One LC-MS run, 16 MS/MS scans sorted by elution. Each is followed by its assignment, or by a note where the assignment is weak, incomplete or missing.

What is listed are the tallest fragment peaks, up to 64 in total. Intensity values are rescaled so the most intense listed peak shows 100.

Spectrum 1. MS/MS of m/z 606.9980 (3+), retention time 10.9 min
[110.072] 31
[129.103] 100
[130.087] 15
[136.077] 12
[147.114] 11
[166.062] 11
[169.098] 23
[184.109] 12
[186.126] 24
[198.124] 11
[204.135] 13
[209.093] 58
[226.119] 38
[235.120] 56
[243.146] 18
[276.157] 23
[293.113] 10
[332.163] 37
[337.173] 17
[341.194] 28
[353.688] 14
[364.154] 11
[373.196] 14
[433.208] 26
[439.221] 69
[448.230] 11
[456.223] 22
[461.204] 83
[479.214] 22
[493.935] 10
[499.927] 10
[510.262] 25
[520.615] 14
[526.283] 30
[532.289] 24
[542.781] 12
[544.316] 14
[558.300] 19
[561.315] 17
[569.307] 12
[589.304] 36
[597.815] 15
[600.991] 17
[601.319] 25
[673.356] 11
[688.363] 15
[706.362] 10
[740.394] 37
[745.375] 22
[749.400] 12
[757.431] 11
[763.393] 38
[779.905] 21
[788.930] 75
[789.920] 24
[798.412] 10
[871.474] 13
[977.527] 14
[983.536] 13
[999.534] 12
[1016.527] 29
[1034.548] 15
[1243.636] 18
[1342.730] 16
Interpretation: not identified

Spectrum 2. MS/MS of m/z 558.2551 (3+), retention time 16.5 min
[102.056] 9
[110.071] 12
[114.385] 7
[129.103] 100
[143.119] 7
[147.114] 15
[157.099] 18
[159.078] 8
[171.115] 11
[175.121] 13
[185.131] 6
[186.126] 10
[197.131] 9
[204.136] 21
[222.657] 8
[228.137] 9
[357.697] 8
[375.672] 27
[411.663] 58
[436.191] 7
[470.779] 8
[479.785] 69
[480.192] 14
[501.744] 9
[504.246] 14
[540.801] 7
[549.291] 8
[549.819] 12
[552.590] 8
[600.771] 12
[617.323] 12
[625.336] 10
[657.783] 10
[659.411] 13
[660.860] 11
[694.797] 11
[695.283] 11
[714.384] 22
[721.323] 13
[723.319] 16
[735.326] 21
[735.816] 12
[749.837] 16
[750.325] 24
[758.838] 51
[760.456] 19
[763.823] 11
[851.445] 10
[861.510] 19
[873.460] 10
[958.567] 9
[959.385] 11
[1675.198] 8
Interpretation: GVAMNPVDHPLGGGEGK with a calcium ion in place of two protons (+37.947 Da) (unlocalised)
Conf.: fairly high
Marked peaks: 102.056: Imm-E, 110.071: Imm-H, 129.103: a2, 143.119: internal VA-CO, 147.114: y1, 157.099: b2, 171.115: internal VA, 186.126: y2-H2O, 197.131: internal PV, 204.136: y2, 228.137: b3, 357.697: y8^2, 480.192: b9^2, 504.246: y6, 552.590: p-NH3^3, 600.771: y12^2, 617.323: y7, 657.783: y13^2, 714.384: y8, 723.319: y14^2, 735.326: b15^2, 749.837: y15-H2O^2, 750.325: y15-NH3^2, 758.838: y15^2, 763.823: b16^2, 851.445: y9, 959.385: b9

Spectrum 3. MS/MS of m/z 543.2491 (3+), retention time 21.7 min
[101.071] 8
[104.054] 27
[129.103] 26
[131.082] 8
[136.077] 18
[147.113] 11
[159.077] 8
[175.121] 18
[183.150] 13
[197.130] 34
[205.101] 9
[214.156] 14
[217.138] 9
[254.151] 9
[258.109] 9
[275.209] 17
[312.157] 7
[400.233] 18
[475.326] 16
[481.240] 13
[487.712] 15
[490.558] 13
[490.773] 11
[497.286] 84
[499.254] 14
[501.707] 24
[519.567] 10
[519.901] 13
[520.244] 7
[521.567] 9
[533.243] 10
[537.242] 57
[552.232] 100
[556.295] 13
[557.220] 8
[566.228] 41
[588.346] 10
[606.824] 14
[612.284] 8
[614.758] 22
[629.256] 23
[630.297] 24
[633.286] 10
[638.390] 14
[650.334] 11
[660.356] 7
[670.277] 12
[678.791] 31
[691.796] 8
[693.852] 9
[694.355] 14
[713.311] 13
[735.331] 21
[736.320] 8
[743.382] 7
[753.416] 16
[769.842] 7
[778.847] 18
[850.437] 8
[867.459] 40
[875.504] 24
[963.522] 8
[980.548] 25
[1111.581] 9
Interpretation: ASLVYGQMNEPPGAR, carrying a calcium ion in place of two protons (+37.947 Da) at an undetermined site
Conf.: fairly high
Marked peaks: 101.071: Imm-Q, 104.054: Imm-M, 131.082: a2, 136.077: Imm-Y, 159.077: b2, 175.121: y1, 254.151: b3-H2O, 400.233: y4, 490.558: y13^3, 497.286: y5, 519.567: y14^3, 519.901: y14^3 isotope, 537.242: p-H2O^3, 629.256: y11^2, 670.277: y12-NH3^2, 678.791: y12^2, 735.331: y13^2, 769.842: y14-H2O^2, 778.847: y14^2

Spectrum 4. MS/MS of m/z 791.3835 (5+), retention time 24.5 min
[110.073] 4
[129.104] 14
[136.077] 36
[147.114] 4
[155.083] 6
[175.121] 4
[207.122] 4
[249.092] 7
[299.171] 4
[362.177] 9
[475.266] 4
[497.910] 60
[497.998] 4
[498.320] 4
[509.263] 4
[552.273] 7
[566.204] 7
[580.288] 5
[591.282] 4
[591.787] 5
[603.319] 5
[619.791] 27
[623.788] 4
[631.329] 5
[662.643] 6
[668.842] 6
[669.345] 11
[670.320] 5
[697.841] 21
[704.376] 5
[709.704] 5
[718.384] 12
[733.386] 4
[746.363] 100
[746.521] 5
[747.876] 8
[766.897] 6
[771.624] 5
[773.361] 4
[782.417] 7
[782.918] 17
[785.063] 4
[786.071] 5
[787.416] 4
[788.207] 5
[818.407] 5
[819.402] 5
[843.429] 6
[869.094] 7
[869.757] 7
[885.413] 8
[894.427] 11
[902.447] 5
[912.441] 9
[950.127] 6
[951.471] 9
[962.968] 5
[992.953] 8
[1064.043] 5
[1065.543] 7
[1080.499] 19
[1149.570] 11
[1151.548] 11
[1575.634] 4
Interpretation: TM(ox)LLQTSEGQIEPSHSVSAGLDYPGVGPEHAHYGASGR selected as M+1
Conf.: fairly high
Marked peaks: 110.073: Imm-H, 136.077: Imm-Y, 155.083: internal PG, 175.121: y1, 249.092: b2, 362.177: b3, 475.266: b4, 497.910: y15^3, 552.273: y16^3, 591.282: y11^2, 591.787: y11^2 isotope, 603.319: b5, 619.791: y12^2, 697.841: y14^2, 704.376: b6, 746.363: y15^2, 818.407: y8, 869.094: y26^3, 885.413: y17^2, 902.447: b8-H2O, 962.968: b18-NH3^2, 1149.570: b22^2

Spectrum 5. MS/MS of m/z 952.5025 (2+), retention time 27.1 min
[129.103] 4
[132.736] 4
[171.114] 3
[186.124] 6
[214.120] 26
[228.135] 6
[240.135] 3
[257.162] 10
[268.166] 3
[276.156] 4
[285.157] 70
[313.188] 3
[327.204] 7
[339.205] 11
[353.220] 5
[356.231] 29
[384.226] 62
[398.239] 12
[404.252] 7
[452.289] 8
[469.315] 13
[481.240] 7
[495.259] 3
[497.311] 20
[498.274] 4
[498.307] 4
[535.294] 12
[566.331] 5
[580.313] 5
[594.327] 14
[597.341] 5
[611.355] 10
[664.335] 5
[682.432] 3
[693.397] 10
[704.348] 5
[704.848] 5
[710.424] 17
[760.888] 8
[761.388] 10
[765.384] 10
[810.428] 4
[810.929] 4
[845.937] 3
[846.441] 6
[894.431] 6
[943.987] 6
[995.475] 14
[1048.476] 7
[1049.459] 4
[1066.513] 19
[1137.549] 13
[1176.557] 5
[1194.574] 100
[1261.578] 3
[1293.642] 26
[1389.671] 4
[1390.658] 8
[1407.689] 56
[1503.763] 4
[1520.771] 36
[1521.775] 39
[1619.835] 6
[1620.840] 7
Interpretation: GGVAVINVGAATETEMKEK
Conf.: high
Marked peaks: 129.103: y1-H2O, 171.114: internal VA, 186.124: a3, 214.120: b3, 228.135: internal IN, 257.162: a4, 276.156: y2, 285.157: b4, 327.204: internal VIN, 356.231: a5, 384.226: b5, 398.239: internal AVIN, 404.252: y3, 469.315: a6, 497.311: b6, 535.294: y4, 594.327: b7-NH3, 611.355: b7, 664.335: y5, 682.432: a8, 693.397: b8-NH3, 704.348: y13^2, 704.848: y13^2 isotope, 710.424: b8, 760.888: y14^2, 761.388: y14^2 isotope, 765.384: y6, 810.428: y15^2, 810.929: y15^2 isotope, 845.937: y16^2, 846.441: y16^2 isotope, 894.431: y7, 943.987: p-NH3^2, 995.475: y8, 1066.513: y9, 1137.549: y10, 1176.557: y11-H2O, 1194.574: y11, 1293.642: y12, 1389.671: y13-H2O, 1390.658: y13-NH3, 1407.689: y13, 1520.771: y14, 1521.775: y14 isotope, 1619.835: y15, 1620.840: y15 isotope

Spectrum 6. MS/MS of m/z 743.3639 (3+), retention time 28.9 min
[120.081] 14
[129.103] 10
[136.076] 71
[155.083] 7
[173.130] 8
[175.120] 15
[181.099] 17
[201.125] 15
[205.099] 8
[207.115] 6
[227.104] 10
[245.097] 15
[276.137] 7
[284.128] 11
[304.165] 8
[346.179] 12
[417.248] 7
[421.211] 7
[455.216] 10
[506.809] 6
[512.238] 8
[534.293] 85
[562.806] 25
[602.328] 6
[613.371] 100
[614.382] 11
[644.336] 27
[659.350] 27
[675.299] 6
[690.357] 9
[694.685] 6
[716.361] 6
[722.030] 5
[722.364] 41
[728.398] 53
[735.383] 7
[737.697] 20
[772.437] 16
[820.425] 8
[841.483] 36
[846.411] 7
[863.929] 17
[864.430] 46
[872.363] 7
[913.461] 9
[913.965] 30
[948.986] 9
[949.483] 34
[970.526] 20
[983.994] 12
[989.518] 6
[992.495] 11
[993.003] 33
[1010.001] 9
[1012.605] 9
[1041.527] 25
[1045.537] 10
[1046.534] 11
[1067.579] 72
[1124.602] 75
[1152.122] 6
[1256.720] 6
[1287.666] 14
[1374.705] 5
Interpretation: unassigned

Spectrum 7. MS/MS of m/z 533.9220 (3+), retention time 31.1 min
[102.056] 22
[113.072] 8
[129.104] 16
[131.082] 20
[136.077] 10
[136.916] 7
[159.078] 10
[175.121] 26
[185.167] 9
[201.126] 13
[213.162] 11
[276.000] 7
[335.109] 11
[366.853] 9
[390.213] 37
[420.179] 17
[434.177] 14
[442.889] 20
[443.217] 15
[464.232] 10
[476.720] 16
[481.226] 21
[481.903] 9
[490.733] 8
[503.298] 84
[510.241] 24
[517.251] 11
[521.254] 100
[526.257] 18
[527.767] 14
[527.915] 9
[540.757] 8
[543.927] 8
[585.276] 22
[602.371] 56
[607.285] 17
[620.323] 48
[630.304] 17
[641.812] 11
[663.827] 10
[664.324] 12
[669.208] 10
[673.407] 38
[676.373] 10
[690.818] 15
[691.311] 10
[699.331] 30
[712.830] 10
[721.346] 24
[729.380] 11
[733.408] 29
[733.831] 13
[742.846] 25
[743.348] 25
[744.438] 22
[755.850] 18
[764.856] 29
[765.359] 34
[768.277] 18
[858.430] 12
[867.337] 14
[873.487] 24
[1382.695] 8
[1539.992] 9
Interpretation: ASDIDEVVLVGGMTR and a calcium ion in place of two protons (+37.947 Da), position not fixed by the fragments
Conf.: fairly high
Marked peaks: 102.056: Imm-E, 131.082: a2, 159.078: b2, 175.121: y1, 442.889: y12^3, 464.232: y4, 510.241: y14^3, 521.254: y5, 527.915: p-H2O^3, 607.285: y11^2, 620.323: y6, 663.827: y12^2, 664.324: y12^2 isotope, 669.208: b6, 712.830: y13-NH3^2, 721.346: y13^2, 733.408: y7, 755.850: y14-H2O^2, 764.856: y14^2, 765.359: y14^2 isotope, 768.277: b7

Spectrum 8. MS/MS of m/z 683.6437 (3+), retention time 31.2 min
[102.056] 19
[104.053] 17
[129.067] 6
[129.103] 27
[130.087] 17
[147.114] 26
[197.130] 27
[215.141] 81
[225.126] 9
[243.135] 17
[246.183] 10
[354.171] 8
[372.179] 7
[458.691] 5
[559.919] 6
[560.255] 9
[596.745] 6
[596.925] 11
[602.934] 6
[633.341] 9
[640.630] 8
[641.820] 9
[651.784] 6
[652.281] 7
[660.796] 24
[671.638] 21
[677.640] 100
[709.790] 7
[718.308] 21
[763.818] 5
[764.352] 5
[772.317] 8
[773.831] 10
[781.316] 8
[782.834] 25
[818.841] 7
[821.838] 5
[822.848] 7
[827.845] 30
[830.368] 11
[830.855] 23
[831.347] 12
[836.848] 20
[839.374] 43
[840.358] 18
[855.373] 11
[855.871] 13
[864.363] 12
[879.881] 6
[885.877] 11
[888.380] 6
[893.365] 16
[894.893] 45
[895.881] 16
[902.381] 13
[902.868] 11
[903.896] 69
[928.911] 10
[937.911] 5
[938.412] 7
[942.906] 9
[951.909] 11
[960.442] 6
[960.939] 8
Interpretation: EIELEDKFENMGAQMVK and a calcium ion in place of two protons (+37.947 Da), position not fixed by the fragments
Conf.: fairly high
Marked peaks: 102.056: a1, 104.053: Imm-M, 129.067: internal GA, 129.103: y1-H2O, 130.087: y1-NH3, 147.114: y1, 215.141: a2, 225.126: b2-H2O, 243.135: b2, 246.183: y2, 354.171: b3-H2O, 372.179: b3, 559.919: y14^3, 560.255: y14^3 isotope, 596.745: y10^2, 602.934: y15^3, 633.341: y6, 640.630: y16^3, 651.784: y11-H2O^2, 652.281: y11-NH3^2, 660.796: y11^2, 677.640: p-H2O^3, 709.790: y12-NH3^2, 718.308: y12^2, 763.818: b13-H2O^2, 773.831: y13-H2O^2, 782.834: y13^2, 827.845: b14-H2O^2, 830.368: y14-H2O^2, 830.855: y14-NH3^2, 836.848: b14^2, 839.374: y14^2, 893.365: b15-H2O^2, 894.893: y15-H2O^2, 902.381: b15^2, 903.896: y15^2, 942.906: b16-H2O^2, 951.909: b16^2, 960.442: y16^2, 960.939: y16^2 isotope

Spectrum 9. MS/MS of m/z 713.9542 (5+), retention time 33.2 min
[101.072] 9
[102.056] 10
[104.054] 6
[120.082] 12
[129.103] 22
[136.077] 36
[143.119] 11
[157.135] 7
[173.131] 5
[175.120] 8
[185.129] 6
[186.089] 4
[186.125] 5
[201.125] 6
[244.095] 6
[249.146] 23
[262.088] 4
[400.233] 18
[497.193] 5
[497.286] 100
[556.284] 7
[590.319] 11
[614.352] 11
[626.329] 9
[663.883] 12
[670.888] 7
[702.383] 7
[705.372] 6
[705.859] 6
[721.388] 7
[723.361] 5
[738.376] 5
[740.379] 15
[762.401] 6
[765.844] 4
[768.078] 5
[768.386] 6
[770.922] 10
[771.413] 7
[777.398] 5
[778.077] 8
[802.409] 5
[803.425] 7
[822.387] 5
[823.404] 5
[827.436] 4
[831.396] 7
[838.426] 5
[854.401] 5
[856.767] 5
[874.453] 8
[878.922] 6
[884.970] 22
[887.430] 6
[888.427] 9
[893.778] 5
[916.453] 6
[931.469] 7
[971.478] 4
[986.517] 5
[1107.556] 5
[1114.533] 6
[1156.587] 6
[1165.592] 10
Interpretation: EGNDLYHEFKEADILGKASLVYGQM(ox)NEPPGAR selected as M+1
Conf.: low
Marked peaks: 101.072: Imm-Q, 102.056: a1, 104.054: Imm-M, 120.082: Imm-F, 136.077: Imm-Y, 173.131: internal SL-CO, 175.120: y1, 186.089: internal GQ, 186.125: internal GK, 201.125: internal SL, 244.095: internal NE, 249.146: y5^2, 262.088: internal M(ox)N, 400.233: y4, 497.286: y5, 626.329: y6, 740.379: y7, 777.398: b21^3, 823.404: y8-CH4SO, 878.922: b15-H2O^2, 887.430: y17-NH3^2, 971.478: b17-H2O^2, 1156.587: b21-H2O^2, 1165.592: b21^2

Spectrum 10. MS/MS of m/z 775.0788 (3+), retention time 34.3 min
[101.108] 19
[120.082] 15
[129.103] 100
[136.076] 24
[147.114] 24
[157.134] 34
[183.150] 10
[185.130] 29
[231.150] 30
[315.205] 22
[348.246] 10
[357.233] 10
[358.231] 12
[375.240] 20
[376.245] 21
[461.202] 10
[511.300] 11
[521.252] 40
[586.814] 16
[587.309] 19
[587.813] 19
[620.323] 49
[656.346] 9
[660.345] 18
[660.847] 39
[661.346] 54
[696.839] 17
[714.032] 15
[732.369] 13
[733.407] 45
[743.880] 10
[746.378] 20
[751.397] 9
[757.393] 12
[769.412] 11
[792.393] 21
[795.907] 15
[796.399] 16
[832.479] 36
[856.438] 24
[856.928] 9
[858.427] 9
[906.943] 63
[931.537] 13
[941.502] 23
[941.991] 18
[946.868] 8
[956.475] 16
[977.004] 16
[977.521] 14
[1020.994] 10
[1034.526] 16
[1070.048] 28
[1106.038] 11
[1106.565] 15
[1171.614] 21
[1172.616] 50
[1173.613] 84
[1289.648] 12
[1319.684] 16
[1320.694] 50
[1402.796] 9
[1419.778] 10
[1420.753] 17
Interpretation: ALADAGLKASDIDEVVLVGGMTR and a sodium ion in place of a proton (+21.982 Da), position not fixed by the fragments
Conf.: fairly high
Marked peaks: 101.108: Imm-K, 157.134: a2, 185.130: b2, 521.252: y5, 620.323: y6, 696.839: b14^2, 733.407: y7, 746.378: b15^2, 751.397: y22^3, 769.412: p-NH3^3, 792.393: y15^2, 795.907: b16^2, 832.479: y8, 856.438: y16^2, 931.537: y9, 941.502: y18^2, 977.004: y19^2, 1034.526: y20^2, 1070.048: y21^2

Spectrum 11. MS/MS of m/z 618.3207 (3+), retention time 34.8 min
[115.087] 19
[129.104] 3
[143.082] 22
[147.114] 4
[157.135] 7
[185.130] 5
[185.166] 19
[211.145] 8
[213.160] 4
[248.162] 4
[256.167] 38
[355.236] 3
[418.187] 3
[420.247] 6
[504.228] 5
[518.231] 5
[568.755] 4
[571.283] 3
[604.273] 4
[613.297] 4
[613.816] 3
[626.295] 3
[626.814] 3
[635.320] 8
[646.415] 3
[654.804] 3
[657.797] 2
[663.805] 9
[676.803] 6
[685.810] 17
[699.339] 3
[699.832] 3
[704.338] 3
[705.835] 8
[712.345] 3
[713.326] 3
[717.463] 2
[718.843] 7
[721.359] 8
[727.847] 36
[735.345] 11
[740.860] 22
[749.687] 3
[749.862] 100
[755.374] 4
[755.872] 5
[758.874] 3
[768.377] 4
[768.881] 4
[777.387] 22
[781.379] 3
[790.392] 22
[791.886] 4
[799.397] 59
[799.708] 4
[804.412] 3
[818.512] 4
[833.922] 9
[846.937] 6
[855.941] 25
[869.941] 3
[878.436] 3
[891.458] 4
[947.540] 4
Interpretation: AALVGGDAAAAETALLTATK plus a calcium ion in place of two protons (+37.947 Da), site not determined
Conf.: fairly high
Marked peaks: 115.087: a2, 129.104: y1-H2O, 143.082: b2, 147.114: y1, 157.135: internal AL-CO, 185.130: internal AL, 185.166: internal LV-CO, 213.160: internal LV, 248.162: y2, 256.167: b3, 355.236: b4, 420.247: y4, 646.415: y6, 712.345: y15-H2O^2, 717.463: y7, 721.359: y15^2, 740.860: y16-H2O^2, 749.862: y16^2, 790.392: y17-H2O^2, 799.397: y17^2, 818.512: y8, 846.937: y18-H2O^2, 855.941: y18^2, 891.458: y19^2, 947.540: y9

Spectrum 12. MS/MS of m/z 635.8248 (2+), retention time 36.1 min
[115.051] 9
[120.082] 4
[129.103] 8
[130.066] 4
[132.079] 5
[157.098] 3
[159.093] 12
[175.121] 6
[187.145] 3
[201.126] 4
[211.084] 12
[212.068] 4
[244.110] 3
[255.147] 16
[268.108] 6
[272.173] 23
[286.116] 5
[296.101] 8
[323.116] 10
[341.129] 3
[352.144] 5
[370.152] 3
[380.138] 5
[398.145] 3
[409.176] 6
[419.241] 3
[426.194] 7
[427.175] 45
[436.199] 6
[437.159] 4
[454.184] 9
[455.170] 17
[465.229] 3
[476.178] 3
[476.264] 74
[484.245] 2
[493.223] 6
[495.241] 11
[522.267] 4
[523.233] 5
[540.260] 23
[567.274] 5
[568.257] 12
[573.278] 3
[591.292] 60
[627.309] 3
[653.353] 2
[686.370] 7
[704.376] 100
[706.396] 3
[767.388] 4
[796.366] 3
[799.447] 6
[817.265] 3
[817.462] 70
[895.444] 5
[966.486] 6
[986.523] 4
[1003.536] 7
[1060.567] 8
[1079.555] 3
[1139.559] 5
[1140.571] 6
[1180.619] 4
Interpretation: unidentified

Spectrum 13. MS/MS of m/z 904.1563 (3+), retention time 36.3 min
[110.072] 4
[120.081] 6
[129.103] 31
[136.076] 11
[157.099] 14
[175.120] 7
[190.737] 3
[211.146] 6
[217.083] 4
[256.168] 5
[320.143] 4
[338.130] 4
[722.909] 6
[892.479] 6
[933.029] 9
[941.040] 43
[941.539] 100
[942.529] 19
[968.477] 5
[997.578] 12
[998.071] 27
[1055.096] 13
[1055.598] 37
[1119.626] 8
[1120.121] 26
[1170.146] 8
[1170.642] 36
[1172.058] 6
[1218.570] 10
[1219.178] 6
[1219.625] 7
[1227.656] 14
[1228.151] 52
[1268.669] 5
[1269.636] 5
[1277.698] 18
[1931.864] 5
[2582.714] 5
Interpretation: GVVDTEDLPLNISRETLQEN(deam)VVLR
Conf.: low
Other candidates: GVVDTEDLPLN(deam)ISRETLQENVVLR (very low); GVVDTEDLPLNISRETLQ(deam)ENVVLR (very low)
Localization is not certain.
Marked peaks, assuming the first: 129.103: a2, 157.099: b2, 175.120: y1, 211.146: internal LP, 217.083: internal DT, 256.168: b3, 722.909: y12^2, 933.029: y16-NH3^2, 941.539: y16^2, 998.071: y17^2, 1055.598: y18^2, 1120.121: y19^2, 1170.642: y20^2, 1219.625: y21-NH3^2, 1228.151: y21^2, 1268.669: b23^2, 1277.698: y22^2

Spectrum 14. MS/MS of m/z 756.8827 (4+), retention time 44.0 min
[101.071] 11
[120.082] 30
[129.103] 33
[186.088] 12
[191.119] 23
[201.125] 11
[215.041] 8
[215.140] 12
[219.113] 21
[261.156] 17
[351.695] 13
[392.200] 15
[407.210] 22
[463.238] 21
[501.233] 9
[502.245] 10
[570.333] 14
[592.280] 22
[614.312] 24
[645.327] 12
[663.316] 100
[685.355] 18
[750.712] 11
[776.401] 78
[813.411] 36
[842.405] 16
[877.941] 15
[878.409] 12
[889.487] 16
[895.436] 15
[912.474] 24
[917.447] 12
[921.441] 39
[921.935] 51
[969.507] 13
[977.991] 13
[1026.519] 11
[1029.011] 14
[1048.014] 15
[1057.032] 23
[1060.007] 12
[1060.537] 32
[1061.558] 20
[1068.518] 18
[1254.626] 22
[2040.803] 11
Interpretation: DQKEIAQVGTISANSDATIGNIIAEAMNK, carrying a sodium ion in place of a proton (+21.982 Da) at an undetermined site
Conf.: fairly high
Marked peaks: 101.071: Imm-Q, 129.103: y1-H2O, 186.088: internal AN, 201.125: internal IS, 215.140: internal TI, 261.156: y2, 392.200: y3, 407.210: b7^2, 463.238: y4, 501.233: b4, 592.280: y5, 614.312: b5, 663.316: y6, 685.355: b6, 776.401: y7, 813.411: b7, 842.405: y16^2, 889.487: y8, 912.474: b8, 917.447: b18-H2O^2, 921.441: y18^2, 921.935: y18^2 isotope, 969.507: b9, 977.991: y19^2, 1048.014: y21-H2O^2, 1057.032: y21^2, 1060.007: b21-NH3^2, 1060.537: y10, 1068.518: b21^2

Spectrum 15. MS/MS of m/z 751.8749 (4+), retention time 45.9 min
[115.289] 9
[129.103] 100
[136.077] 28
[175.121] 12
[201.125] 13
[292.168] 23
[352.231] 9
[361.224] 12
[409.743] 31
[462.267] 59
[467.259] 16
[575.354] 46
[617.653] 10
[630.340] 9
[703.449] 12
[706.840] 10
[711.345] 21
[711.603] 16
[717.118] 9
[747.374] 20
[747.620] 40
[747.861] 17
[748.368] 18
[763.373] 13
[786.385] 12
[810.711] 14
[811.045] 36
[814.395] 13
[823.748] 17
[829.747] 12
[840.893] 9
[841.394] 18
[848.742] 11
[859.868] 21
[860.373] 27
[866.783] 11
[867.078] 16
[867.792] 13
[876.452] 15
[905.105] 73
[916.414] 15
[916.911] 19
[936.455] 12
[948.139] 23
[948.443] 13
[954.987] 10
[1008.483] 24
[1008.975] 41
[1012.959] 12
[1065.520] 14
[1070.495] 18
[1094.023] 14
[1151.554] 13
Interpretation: YKDLQDIIAILGMDELSDDDKLTVSR + a potassium ion in place of a proton (+37.956 Da) (site open)
Conf.: fairly high
Marked peaks: 136.077: Imm-Y, 175.121: y1, 201.125: internal LS, 292.168: b2, 352.231: y6^2, 361.224: y3, 409.743: y7^2, 462.267: y4, 467.259: y8^2, 575.354: y5, 630.340: b5-H2O, 703.449: y6, 747.374: p-H2O^4, 747.620: p-NH3^4, 763.373: b6, 786.385: y21^3, 810.711: b21^3, 811.045: b21^3 isotope, 814.395: b14^2, 859.868: y15^2, 860.373: y15^2 isotope, 866.783: y23^3, 876.452: b7, 905.105: y24^3, 916.414: y16^2, 916.911: y16^2 isotope, 1008.483: y18^2, 1094.023: b19^2

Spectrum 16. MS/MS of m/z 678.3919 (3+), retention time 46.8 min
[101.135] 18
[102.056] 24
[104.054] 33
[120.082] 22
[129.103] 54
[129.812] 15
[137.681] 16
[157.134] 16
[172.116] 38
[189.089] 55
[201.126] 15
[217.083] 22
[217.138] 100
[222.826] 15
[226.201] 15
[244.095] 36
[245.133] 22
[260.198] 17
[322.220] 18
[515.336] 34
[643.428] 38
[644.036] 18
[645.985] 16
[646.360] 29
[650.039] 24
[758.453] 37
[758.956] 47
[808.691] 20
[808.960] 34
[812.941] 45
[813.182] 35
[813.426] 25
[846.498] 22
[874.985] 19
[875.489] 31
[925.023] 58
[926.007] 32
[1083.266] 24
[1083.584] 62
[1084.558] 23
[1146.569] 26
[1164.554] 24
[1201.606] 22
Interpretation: ALTMTPAEVVEIIKVAGLR with a sodium ion in place of a proton (+21.982 Da); the site is not settled
Conf.: low
Marked peaks: 102.056: Imm-E, 104.054: Imm-M, 157.134: a2, 322.220: y6^2, 515.336: y5, 643.428: y6, 758.453: y14^2, 758.956: y14^2 isotope, 808.960: y15^2, 925.023: y17^2, 1146.569: b11-H2O, 1164.554: b11

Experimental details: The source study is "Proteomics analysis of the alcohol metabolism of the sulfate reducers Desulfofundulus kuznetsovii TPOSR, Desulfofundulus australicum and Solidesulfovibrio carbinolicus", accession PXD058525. Sample details: material: cells; genotype: wild type; treatment: electron donor: ethanol; dose: 20 mM; medium: sulfate basal medium with cobalt and vitamin B12; time: mid-exponential phase. The peptides result from digestion with trypsin. Precursors were fragmented using HCD; instrument: Orbitrap Exploris 480.